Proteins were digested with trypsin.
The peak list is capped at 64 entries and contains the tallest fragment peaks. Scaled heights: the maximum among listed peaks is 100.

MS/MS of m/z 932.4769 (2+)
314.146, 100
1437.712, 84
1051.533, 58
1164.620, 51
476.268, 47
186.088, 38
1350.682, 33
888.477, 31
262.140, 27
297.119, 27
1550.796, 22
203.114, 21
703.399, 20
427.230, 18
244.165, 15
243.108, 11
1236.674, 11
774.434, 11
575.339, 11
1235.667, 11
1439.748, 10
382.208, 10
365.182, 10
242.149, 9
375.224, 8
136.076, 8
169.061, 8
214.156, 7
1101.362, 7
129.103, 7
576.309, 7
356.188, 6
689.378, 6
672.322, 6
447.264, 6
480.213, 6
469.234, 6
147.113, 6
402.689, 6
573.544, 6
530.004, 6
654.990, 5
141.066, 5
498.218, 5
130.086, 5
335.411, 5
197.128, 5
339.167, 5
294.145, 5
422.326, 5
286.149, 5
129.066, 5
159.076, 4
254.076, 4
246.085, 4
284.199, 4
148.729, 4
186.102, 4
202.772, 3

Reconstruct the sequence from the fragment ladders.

Precursor m/z 932.4769, charge 2+, neutral mass 1862.939 Da.

The y series is read from the C-terminus and starts from water plus a proton (19.018):
y1 147.113: +128.095 = K
y2 262.140: +115.027 = D
y3 375.224: +113.084 = L/I
y4 476.268: +101.044 = T
y5 575.339: +99.071 = V
y6 703.399: +128.060 = Q
y7 774.434: +71.035 = A
y8 888.477: +114.043 = N
y9 1051.533: +163.056 = Y
y10 1164.620: +113.087 = L/I
y11 1235.667: +71.047 = A
y12 1350.682: +115.015 = possibly D
y13 1437.712: +87.030 = S
y14 1550.796: +113.084 = L/I
Spacing between the final y ion and MH+: 313.15 = residues not identified by this step

b series, N-terminal residue first, counted from a proton (1.007):
b2 186.088: +185.081 = possibly A + N, or G + Q (order not shown)
b3 314.146: +128.058 = Q
b4 427.230: +113.084 = L/I

Together the steps give [185.081]QLS[115.015]ALYNAQVTLDK, with each open stretch written as its mass. Leu and Ile weigh the same, so both are written L.

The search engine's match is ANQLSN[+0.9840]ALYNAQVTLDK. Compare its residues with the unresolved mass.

Gap 185.081 -> AN (185.080)
Gap 115.015 -> N[+0.9840] (115.027)
Whole peptide: calculated 1862.937 Da, measured 1862.939.

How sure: 0.99
Annotated peaks:
* 129.103 = y1-H2O
* 130.086 = y1-NH3
* 136.076 = immonium Y
* 147.113 = y1
* 169.061 = b2-NH3
* 186.088 = b2
* 214.156 = int(QL-CO)
* 242.149 = int(QL)
* 243.108 = int(NQ)
* 262.140 = y2
* 286.149 = a3
* 297.119 = b3-NH3
* 314.146 = b3
* 375.224 = y3
* 427.230 = b4
* 476.268 = y4
* 575.339 = y5
* 703.399 = y6
* 774.434 = y7
* 888.477 = y8
* 1051.533 = y9
* 1164.620 = y10
* 1235.667 = y11
* 1236.674 = y11 isotope
* 1350.682 = y12
* 1437.712 = y13
* 1550.796 = y14